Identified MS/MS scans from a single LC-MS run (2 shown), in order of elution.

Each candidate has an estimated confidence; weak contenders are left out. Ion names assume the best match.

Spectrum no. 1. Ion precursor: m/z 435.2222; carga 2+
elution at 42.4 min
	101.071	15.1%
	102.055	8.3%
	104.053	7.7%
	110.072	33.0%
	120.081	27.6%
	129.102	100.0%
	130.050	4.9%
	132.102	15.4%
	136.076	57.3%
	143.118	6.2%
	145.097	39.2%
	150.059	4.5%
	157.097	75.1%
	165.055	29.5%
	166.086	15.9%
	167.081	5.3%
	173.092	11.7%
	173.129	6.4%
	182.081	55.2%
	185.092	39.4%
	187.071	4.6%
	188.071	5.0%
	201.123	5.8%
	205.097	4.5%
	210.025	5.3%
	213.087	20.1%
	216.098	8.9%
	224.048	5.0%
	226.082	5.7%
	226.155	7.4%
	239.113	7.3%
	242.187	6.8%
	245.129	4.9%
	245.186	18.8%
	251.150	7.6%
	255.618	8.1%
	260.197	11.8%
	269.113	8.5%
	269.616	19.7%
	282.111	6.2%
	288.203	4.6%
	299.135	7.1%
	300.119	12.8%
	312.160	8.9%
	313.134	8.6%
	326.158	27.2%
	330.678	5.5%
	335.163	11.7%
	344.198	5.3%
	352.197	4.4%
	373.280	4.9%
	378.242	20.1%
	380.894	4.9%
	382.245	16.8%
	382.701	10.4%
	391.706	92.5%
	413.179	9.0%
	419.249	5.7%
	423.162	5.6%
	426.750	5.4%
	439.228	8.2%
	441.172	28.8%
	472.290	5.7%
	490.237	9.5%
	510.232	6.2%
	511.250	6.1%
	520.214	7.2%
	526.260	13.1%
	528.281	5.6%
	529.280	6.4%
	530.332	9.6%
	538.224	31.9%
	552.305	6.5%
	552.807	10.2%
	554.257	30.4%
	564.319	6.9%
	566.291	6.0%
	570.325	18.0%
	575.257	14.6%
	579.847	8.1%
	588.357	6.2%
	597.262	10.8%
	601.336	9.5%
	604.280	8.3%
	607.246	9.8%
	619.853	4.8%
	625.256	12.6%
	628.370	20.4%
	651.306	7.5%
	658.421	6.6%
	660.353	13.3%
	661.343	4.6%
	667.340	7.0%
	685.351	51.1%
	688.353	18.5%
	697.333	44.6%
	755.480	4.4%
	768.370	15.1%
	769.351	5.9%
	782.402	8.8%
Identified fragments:
* 132.102 = y1
* 245.186 = y2
* 382.245 = y3
* 570.325 = y5
* 685.351 = y6
* 782.402 = y7
* 391.706 = y7 2+
* 185.092 = b2
* 300.119 = b3
* 625.256 = b6
* 313.134 = b6 2+
* 667.340 = y6-H2O
* 382.701 = y7-H2O 2+
* 167.081 = b2-H2O
* 282.111 = b3-H2O
* 607.246 = b6-H2O
* 157.097 = a2
* 597.262 = a6
* 352.197 = int(THL)
* 439.228 = int(STHL)
* 441.172 = int(DSTH)
* 538.224 = int(PDSTH)
* 651.306 = int(PDSTHL)
* 110.072 = Imm-H
Putative peptide: SPDSTHLL (prob. 0.95)
Precursor mass error: +0.9 ppm
Intensity explained: 35%
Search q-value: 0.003
Protein: WD repeat-containing protein 1 (WDR1, O75083)
Stretches of unproven order: S4-T5
Probably mixed in: TAMRDLY (2+), giving b2 173.092, y1 182.081, y4 566.291, b5 575.257, y5 697.333, y6 768.370

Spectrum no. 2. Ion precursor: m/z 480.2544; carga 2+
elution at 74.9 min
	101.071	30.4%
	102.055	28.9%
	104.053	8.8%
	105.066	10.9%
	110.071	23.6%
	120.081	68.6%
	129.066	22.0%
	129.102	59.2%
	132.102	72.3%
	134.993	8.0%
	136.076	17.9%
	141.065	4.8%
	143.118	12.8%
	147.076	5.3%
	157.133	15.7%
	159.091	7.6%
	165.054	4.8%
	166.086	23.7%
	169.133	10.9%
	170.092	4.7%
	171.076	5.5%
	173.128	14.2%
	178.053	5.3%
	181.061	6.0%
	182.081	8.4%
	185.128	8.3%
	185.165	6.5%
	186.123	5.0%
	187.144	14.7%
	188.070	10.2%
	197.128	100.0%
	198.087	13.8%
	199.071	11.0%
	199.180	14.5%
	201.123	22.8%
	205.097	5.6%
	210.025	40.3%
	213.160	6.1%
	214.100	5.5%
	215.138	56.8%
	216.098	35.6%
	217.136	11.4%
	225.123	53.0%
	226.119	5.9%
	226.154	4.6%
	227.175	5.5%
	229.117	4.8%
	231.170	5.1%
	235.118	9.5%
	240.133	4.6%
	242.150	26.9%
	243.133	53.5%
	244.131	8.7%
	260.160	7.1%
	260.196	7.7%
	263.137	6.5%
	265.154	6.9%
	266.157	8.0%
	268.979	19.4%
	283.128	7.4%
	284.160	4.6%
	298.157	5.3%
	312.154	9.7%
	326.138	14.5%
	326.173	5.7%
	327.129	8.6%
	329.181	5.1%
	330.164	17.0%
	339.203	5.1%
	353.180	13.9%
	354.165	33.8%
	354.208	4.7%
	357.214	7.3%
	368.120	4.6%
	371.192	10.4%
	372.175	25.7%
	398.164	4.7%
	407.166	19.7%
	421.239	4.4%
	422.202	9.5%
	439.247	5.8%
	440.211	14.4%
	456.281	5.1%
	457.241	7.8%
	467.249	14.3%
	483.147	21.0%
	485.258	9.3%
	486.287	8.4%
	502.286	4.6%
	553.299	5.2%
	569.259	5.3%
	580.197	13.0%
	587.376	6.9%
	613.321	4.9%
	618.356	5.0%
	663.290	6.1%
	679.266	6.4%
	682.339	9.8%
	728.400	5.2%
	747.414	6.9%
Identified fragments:
* 132.102 = y1
* 260.160 = y2
* 243.133 = b2
* 372.175 = b3
* 485.258 = b4
* 613.321 = b5
* 242.150 = y2-H2O
* 329.181 = y3-H2O
* 330.164 = y3-NH3
* 457.241 = y4-H2O
* 225.123 = b2-H2O
* 354.165 = b3-H2O
* 467.249 = b4-H2O
* 682.339 = b6-H2O
* 102.055 = a1
* 215.138 = a2
* 353.180 = int(ELQ-H2O)
* 371.192 = int(ELQ)
* 101.071 = Imm-Q
Putative peptide: EIELQSQL (prob. 0.98)
Precursor mass error: -3.0 ppm
Intensity explained: 33%
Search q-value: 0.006
Stretches of unproven order: E1-I2

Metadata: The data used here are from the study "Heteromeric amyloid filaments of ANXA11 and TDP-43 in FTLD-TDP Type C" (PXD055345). Sample species: Homo sapiens. Sample conditions: material: prefrontal cortex, sarkosyl-insoluble filament extract; clinical group: FTLD-TDP type C; extract: sarkosyl-insoluble, chymotrypsin digest; fraction: 1. Protease for the digest: chymotrypsin. MS instrument: Q Exactive Plus | fragmentation: HCD.